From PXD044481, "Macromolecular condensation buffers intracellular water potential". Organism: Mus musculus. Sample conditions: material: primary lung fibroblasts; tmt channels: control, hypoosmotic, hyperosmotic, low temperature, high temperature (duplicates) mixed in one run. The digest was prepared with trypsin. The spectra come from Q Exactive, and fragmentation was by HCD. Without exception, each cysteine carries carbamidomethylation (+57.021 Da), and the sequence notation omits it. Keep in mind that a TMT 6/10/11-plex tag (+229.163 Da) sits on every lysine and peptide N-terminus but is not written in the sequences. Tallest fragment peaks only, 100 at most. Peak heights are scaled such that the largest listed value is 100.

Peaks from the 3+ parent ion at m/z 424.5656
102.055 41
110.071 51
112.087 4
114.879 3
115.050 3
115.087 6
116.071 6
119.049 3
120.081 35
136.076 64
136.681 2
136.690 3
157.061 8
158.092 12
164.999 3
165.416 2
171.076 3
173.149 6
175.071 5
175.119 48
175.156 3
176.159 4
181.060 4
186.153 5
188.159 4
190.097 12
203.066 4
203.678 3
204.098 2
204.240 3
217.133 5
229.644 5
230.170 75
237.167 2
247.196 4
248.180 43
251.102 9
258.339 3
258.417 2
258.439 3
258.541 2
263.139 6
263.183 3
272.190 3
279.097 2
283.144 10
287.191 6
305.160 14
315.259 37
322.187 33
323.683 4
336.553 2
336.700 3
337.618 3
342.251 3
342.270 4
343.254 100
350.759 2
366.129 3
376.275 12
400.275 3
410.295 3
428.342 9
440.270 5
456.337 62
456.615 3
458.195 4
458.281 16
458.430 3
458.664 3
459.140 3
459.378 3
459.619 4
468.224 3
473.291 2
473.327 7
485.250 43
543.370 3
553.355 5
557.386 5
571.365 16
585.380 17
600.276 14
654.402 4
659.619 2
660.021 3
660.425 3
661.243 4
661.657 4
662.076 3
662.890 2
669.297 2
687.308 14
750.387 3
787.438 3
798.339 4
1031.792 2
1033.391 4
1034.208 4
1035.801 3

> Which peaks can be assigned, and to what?
102.055: immonium E
112.087: immonium R-NH3
120.081: immonium F
136.076: immonium Y
158.092: y1-NH3
175.071: int(SD-CO)
175.119: y1
203.066: int(SD)
230.170: intact tag
251.102: int(DY-CO)
279.097: int(DY)
305.160: y2-NH3
315.259: a1
322.187: y2
343.254: b1
366.129: int(SDY)
428.342: a2
456.337: b2
468.224: y3-NH3
485.250: y3
557.386: a3
585.380: b3
600.276: y4
654.402: b4-H2O
669.297: y5-H2O
687.308: y5
787.438: b5
798.339: y6-H2O

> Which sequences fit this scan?
LLESDYFR, 0.99

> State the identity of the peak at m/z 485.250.
At m/z 485.250: y3, corresponding to the last 3 residues (YFR), charge 1+.

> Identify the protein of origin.
ERO1-like protein alpha (Ero1a, Q8R180), residues 68 to 75.

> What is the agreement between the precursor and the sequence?
Calculation gives m/z 424.5660, hence an error of -0.8 ppm.

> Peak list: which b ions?
b1, b2, b3 and b5.